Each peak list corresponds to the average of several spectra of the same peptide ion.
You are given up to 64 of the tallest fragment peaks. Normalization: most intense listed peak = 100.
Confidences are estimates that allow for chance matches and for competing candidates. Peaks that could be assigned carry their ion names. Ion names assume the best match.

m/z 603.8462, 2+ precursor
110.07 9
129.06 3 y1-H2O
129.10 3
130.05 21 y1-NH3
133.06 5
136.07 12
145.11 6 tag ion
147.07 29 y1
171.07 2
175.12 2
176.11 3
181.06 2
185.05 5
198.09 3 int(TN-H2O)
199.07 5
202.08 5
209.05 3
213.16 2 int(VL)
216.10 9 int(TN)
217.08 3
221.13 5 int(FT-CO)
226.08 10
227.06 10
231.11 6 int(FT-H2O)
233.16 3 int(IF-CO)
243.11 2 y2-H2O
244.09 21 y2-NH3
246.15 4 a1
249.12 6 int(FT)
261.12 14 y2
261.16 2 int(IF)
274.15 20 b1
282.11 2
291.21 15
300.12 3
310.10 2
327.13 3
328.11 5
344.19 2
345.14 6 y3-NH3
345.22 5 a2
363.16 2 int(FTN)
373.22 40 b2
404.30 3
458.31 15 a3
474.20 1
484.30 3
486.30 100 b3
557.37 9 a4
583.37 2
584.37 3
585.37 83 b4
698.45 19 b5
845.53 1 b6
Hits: {"[iTRAQ4plex]-EVLVIFTNQ": 0.99}
Formula: C53[13C]3H91N12[15N]O16; Matched intensity: 78%; Bonds covered: 8 of 8; Stretches of unproven order: none

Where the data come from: Origin (species): Plasmodium falciparum. These are HCD spectra.